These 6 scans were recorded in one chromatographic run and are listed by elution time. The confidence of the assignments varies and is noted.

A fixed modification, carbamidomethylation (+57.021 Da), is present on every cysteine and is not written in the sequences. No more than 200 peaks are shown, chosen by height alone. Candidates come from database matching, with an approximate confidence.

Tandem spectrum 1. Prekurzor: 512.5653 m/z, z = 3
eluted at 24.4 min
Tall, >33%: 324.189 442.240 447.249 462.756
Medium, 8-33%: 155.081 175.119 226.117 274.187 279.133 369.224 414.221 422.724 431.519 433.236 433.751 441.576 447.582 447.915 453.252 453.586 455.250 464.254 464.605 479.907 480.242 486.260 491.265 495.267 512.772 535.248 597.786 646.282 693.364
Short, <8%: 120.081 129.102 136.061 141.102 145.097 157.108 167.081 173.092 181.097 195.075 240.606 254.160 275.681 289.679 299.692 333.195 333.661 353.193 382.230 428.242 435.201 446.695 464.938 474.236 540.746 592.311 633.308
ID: RPPRAS(+79.97)PTGS(+79.97)PPR, very likely, 95%
PTMs: phosphorylation on S6 and phosphorylation on S10
Precursor mass error: -4.3 ppm
Share of listed intensity explained: 26%
Protein: Uncharacterized protein DKFZp434B061 (Q9UF83)
Organism: Homo sapiens
Stretches of unproven order: R1-P2, P3-A5, S6-S10
Fragment assignments: {"175.12": "y1", "369.22": "y3", "254.16": "b2", "289.68": "b5^2+", "157.11": "y1-H2O", "495.27": "y5-H3PO4", "693.36": "y7-H3PO4", "324.19": "b6-H3PO4^2+", "535.25": "b10-H3PO4^2+", "479.91": "precursor-H3PO4^3+", "480.24": "precursor-H3PO4^3+ isotope"}

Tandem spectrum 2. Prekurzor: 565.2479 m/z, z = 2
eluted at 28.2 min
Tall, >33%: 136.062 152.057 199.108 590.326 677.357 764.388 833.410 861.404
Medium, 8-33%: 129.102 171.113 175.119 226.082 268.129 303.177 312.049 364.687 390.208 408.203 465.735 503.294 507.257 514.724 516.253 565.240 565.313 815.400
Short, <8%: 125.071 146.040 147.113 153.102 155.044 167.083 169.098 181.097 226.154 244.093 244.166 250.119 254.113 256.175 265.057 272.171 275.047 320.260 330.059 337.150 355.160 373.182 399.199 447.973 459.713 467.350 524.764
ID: TPS(+79.97)SSSLSQR, near certain, 99%
PTMs: phosphorylation on S3
Precursor mass error: +0.0 ppm
Share of listed intensity explained: 52%
Protein: Rac GTPase-activating protein 1 (RACGAP1, Q9H0H5)
Organism: Homo sapiens
Stretches of unproven order: none
Fragment assignments: {"175.12": "y1", "303.18": "y2", "390.21": "y3", "503.29": "y4", "590.33": "y5", "677.36": "y6", "764.39": "y7", "514.72": "y9^2+", "199.11": "b2", "373.18": "y3-NH3", "833.41": "y8-H3PO4", "465.74": "y9-H3PO4^2+", "181.10": "b2-H2O", "268.13": "b3-H3PO4", "355.16": "b4-H3PO4", "171.11": "a2", "265.06": "internal PS(+79.97)"}

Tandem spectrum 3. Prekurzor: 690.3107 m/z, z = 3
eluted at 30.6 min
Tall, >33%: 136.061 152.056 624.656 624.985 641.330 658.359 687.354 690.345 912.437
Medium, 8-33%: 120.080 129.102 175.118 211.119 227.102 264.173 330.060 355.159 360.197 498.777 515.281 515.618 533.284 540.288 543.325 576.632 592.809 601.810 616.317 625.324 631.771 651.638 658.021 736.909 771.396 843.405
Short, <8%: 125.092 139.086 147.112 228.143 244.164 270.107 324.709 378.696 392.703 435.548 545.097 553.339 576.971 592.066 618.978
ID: ARPSQFPEQSS(+79.97)SAQQNAR, toss-up, 40%; alternatively ARPSQFPEQSSS(+79.97)AQQNAR, long shot, 30%; alternatively ARPSQFPEQS(+79.97)SSAQQNAR, long shot, 20%
Protein: Isoform 2 of Kinesin-like protein KIF2A (KIF2A, O00139-2)
Organism: Homo sapiens
Fragment assignments, taking the likeliest candidate: {"175.12": "y1", "360.20": "y3", "616.32": "y5", "228.14": "b2", "540.29": "b5", "687.35": "b6", "392.70": "b7^2+", "843.41": "y8-H3PO4", "211.12": "b2-NH3", "355.16": "internal PEQ", "120.08": "immonium F"}

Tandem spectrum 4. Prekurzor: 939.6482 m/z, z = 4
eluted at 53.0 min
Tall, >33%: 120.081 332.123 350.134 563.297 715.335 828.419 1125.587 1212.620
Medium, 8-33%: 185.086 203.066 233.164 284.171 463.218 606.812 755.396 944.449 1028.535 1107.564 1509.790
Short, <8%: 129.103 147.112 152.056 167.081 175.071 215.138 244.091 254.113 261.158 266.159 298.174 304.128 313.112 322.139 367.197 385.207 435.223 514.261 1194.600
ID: DSFIENS(+79.97)SSNCTSGSSKPNS(+79.97)PSISPSILSNTEHK, long shot, 15%; alternatively DSFIENSS(+79.97)SNCTSGSSKPNS(+79.97)PSISPSILSNTEHK, long shot, 15%; alternatively DSFIENSSSNCTS(+79.97)GSSKPNS(+79.97)PSISPSILSNTEHK, long shot, 15%; alternatively DSFIENSSS(+79.97)NCTSGSSKPNS(+79.97)PSISPSILSNTEHK, long shot, 15%
Fragment assignments, taking the likeliest candidate: {"147.11": "y1", "284.17": "y2", "514.26": "y4", "715.34": "y6", "828.42": "y7", "1028.54": "y9", "1125.59": "y10", "563.30": "y10^2+", "1212.62": "y11", "606.81": "y11^2+", "1509.79": "y14", "755.40": "y14^2+", "944.45": "y17^2+", "203.07": "b2", "350.13": "b3", "463.22": "b4", "129.10": "y1-H2O", "266.16": "y2-H2O", "1194.60": "y11-H2O", "332.12": "b3-H2O", "175.07": "a2", "322.14": "a3", "435.22": "a4", "233.16": "internal FI-CO", "244.09": "internal EN", "261.16": "internal FI", "298.17": "internal PSI", "385.21": "internal PSIS", "120.08": "immonium F"}

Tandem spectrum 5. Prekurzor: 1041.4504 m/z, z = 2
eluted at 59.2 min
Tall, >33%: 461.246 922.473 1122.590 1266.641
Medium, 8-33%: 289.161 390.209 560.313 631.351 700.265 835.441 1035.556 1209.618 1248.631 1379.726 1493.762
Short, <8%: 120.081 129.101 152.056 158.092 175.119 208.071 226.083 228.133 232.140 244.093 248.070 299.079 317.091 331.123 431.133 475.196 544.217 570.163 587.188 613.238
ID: SSS(+79.97)SCNLGSSLSGFAVATGGR, toss-up, 40%; alternatively SS(+79.97)SSCNLGSSLSGFAVATGGR, long shot, 35%; alternatively SSSS(+79.97)CNLGSSLSGFAVATGGR, long shot, 20%; alternatively S(+79.97)SSSCNLGSSLSGFAVATGGR, long shot, 5%
Protein: Transcription factor Sp9 (SP9, P0CG40)
Organism: Homo sapiens
Fragment assignments, taking the likeliest candidate: {"175.12": "y1", "232.14": "y2", "289.16": "y3", "390.21": "y4", "461.25": "y5", "560.31": "y6", "631.35": "y7", "835.44": "y9", "922.47": "y10", "1035.56": "y11", "1122.59": "y12", "1209.62": "y13", "1266.64": "y14", "1379.73": "y15", "1493.76": "y16", "158.09": "y1-NH3", "1248.63": "y14-H2O", "244.09": "b3-H3PO4", "331.12": "b4-H3PO4", "228.13": "internal NL", "248.07": "internal SC", "475.20": "internal SCNL", "120.08": "immonium F"}

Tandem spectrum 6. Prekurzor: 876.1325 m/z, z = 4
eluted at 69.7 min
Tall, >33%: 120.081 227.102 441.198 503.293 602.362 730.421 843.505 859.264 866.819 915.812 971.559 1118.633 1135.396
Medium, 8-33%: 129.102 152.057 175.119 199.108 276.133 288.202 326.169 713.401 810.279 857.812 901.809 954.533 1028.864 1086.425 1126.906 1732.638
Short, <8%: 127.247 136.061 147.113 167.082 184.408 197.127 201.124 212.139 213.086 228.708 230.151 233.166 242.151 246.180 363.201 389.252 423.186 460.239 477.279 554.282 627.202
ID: KTS(+79.97)DDGGDS(+79.97)PEHDTDIPEVDLFQLQVNTLR, likely, 75%; alternatively KT(+79.97)SDDGGDS(+79.97)PEHDTDIPEVDLFQLQVNTLR, long shot, 10%
Protein: Histone deacetylase complex subunit SAP30L (SAP30L, Q9HAJ7)
Organism: Homo sapiens
Fragment assignments, taking the likeliest candidate: {"175.12": "y1", "288.20": "y2", "389.25": "y3", "503.29": "y4", "602.36": "y5", "730.42": "y6", "843.51": "y7", "971.56": "y8", "1118.63": "y9", "230.15": "b2", "627.20": "b5", "859.26": "b15^2+", "915.81": "b16^2+", "1028.86": "b18^2+", "713.40": "y6-NH3", "954.53": "y8-NH3", "477.28": "y8-H2O^2+", "212.14": "b2-H2O", "810.28": "b15-H3PO4^2+", "1732.64": "b16-H3PO4", "866.82": "b16-H3PO4^2+", "1126.91": "b20-H2O^2+", "199.11": "internal PE-CO", "227.10": "internal PE", "242.15": "internal QL", "276.13": "internal FQ", "326.17": "internal DIP", "441.20": "internal PEVD", "554.28": "internal PEVDL", "120.08": "immonium F"}

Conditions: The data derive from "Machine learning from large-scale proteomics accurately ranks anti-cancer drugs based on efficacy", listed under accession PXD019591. Material from Homo sapiens was analysed. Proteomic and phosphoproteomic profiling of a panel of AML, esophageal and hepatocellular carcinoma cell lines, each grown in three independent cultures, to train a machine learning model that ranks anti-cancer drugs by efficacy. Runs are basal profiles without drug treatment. Recorded for this sample: material: cancer cell line. Protein cleavage by trypsin. The mass spectrometer used for acquisition was Q Exactive Plus.